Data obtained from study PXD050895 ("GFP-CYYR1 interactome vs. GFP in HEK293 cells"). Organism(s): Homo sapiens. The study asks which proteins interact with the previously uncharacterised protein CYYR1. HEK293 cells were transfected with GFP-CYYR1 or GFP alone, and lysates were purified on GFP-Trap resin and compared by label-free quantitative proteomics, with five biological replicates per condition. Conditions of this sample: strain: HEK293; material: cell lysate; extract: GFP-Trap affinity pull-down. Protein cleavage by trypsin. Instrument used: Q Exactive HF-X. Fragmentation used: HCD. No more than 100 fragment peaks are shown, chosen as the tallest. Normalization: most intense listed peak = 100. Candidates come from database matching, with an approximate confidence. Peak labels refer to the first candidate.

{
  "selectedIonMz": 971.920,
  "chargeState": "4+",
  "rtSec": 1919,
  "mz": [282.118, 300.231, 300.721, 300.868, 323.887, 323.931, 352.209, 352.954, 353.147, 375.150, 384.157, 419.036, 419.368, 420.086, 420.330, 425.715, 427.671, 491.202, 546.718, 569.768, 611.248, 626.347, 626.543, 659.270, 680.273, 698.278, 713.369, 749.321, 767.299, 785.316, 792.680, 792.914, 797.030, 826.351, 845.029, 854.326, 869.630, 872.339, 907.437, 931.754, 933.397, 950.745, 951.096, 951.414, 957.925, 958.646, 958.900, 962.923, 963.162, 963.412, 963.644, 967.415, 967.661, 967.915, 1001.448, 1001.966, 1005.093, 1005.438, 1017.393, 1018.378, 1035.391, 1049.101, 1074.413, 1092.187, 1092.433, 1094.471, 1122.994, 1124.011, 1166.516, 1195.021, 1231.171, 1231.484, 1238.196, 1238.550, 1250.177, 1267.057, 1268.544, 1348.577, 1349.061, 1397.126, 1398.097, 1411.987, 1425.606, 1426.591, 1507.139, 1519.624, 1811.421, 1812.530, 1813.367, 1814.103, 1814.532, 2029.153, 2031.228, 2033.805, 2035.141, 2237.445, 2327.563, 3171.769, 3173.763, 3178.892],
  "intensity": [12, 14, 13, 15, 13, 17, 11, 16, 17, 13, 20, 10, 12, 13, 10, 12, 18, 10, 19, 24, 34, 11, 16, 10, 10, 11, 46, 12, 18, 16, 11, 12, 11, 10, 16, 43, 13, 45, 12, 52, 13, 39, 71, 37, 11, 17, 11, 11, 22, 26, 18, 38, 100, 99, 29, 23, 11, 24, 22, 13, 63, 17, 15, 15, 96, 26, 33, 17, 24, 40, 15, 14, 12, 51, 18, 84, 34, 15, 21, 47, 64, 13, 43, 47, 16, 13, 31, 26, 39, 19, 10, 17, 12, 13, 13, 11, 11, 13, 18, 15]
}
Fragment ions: 626.347 = y6, 713.369 = y7, 425.715 = y8(2+), 907.437 = y9, 569.768 = y12(2+), 957.925 = y19(2+), 1001.448 = y20(2+), 1094.471 = y21(2+), 1122.994 = y22(2+), 1166.516 = y23(2+), 1195.021 = y24(2+), 797.030 = y24(3+), 1238.550 = y25(2+), 1267.057 = y26(2+), 845.029 = y26(3+), 1348.577 = y27(2+), 1397.126 = y28(2+), 931.754 = y28(3+), 1425.606 = y29(2+), 950.745 = y29(3+), 1507.139 = y30(2+), 1005.093 = y30(3+), 282.118 = b3, 611.248 = b7, 698.278 = b8, 785.316 = b9, 872.339 = b10, 1035.391 = b11, 1092.433 = b12, 546.718 = b12(2+), 680.273 = b8-18, 767.299 = b9-18, 384.157 = b9-18(2+), 854.326 = b10-18, 427.671 = b10-18(2+), 1017.393 = b11-18, 1018.378 = b11-17, 1074.413 = b12-18, 967.415 = parent-18(4+), 967.661 = parent-17(4+), 967.915 = parent-17(4+) isotope
Interpretation: HGSGSGQSSSYGPYGSGSGWSSSRGPYESGSGHSSGLGHR (firm, 99%)
Elemental formula: C160H230N54O61
Theoretical neutral mass: 3883.6555 Da
Share of listed intensity explained: 55%
Cleavages seen: 21 of 39
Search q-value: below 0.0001
Organism: Homo sapiens
Neutral mass: 3883.651 Da
Order not shown by the fragments: H1-S3, G4-Q7, S22-E28, S29-S31, S35-R40